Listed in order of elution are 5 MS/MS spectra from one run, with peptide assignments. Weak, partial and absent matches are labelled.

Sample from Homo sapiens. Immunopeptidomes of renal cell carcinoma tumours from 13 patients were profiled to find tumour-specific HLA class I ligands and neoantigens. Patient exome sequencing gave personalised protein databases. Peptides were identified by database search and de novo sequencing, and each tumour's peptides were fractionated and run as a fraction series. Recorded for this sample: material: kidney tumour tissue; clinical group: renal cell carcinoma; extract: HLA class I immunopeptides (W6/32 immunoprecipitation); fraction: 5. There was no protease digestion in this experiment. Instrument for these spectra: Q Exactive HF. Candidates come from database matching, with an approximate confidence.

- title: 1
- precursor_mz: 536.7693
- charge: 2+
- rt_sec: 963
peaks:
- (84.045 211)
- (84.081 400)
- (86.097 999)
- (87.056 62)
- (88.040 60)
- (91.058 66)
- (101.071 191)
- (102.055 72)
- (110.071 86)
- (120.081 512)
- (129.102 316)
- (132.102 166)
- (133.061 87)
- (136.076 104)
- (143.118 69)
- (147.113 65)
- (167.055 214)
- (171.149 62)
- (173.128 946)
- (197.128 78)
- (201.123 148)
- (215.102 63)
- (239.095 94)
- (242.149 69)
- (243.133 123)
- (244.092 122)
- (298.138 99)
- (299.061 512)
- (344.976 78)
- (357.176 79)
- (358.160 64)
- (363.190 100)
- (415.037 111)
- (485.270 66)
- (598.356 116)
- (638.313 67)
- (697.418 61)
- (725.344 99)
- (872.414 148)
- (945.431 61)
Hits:
* SIFSFQSEK [almost certain]
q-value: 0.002 | Precursor neutral mass: 1071.524 Da
Fragment matches: 84.045 imm(E-H2O), 84.081 imm(K-NH3), 86.097 imm(L/I), 101.071 imm(Q), 102.055 imm(E), 120.081 imm(F), 129.102 y1-H2O+, 147.113 y1+, 173.128 a2+, 201.123 b2+, 363.190 y3+, 638.313 y5+, 725.344 y6+, 872.414 y7+

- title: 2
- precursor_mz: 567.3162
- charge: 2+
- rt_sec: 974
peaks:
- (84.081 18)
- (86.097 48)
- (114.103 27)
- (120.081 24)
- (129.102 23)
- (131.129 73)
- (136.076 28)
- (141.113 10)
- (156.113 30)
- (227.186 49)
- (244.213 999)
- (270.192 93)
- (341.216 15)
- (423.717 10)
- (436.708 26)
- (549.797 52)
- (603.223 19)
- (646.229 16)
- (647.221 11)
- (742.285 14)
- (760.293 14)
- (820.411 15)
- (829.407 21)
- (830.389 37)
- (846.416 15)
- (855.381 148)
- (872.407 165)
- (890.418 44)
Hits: no confident match
Precursor neutral mass: 1132.618 Da

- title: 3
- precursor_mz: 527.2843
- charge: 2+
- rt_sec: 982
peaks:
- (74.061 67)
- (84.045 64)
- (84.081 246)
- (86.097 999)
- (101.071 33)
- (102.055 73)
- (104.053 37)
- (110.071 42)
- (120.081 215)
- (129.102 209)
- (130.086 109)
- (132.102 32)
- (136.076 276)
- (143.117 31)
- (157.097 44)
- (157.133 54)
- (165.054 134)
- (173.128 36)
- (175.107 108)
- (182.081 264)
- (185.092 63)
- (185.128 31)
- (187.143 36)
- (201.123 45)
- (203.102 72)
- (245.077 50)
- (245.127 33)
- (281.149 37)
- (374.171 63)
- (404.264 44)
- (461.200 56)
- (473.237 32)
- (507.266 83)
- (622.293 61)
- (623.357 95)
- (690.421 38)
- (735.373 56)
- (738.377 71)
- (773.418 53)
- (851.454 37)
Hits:
* IAKSPFEVY [highly likely]
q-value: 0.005 | Precursor neutral mass: 1052.554 Da
Fragment matches: 84.045 imm(E-H2O), 84.081 imm(K-NH3), 86.097 imm(L/I), 102.055 imm(E), 120.081 imm(F), 136.076 imm(Y), 157.097 int. SP-CO, 157.133 a2+, 182.081 y1+, 185.092 int. SP, 185.128 b2+, 245.127 int. PF, 281.149 y2+, 374.171 int. PFE, 461.200 int. SPFE, 473.237 int. PFEV, 773.418 b7+

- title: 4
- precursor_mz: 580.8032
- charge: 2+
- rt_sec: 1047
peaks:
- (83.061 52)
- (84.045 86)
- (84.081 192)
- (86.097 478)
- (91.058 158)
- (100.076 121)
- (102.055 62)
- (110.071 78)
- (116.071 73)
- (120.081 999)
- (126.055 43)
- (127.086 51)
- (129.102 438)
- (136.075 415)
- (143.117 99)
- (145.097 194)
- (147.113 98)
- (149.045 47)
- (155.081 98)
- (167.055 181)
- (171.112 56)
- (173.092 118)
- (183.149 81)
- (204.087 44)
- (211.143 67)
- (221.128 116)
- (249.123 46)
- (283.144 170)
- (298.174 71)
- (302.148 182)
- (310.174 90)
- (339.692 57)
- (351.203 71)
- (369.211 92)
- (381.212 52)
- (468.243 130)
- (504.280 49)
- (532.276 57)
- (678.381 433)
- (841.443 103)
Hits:
* ATFYPLSAYK [almost certain]
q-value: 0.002 | Precursor neutral mass: 1159.592 Da
Fragment matches: 84.081 imm(K-NH3), 86.097 imm(L/I), 120.081 imm(F), 129.102 y1-H2O+, 136.075 imm(Y), 145.097 a2+, 147.113 y1+, 155.081 b2-H2O+, 173.092 b2+, 183.149 int. PL-CO, 211.143 int. PL, 221.128 int. TF-CO, 249.123 int. TF, 298.174 int. PLS, 302.148 b3-H2O+, 310.174 y2+, 339.692 y6++, 369.211 int. PLSA, 381.212 y3+, 468.243 y4+, 532.276 int. PLSAY, 678.381 y6+, 841.443 y7+

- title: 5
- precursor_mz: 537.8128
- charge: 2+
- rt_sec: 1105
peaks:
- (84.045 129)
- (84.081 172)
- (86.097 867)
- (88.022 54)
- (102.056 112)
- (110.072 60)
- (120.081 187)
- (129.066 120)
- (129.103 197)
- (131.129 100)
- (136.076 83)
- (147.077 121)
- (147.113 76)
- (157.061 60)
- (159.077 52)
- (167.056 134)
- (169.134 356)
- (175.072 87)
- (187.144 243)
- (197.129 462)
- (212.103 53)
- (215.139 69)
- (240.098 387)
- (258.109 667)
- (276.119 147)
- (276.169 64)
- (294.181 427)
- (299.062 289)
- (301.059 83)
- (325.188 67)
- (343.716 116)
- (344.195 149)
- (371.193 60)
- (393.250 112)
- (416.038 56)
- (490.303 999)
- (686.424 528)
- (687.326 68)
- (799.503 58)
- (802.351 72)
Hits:
* SSTLPVPVFK [almost certain]
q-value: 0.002 | Precursor neutral mass: 1073.611 Da
Fragment matches: 84.081 imm(K-NH3), 86.097 imm(L/I), 120.081 imm(F), 129.103 y1-H2O+, 147.077 a2+, 147.113 y1+, 157.061 b2-H2O+, 169.134 int. PV-CO, 175.072 b2+, 187.144 int. TL-CO, 197.129 int. PV, 215.139 int. TL, 258.109 b3-H2O+, 276.119 b3+, 276.169 y2-H2O+, 294.181 y2+, 343.716 y6++, 344.195 int. PVF, 371.193 b4-H2O+, 393.250 y3+, 490.303 y4+, 686.424 y6+, 799.503 y7+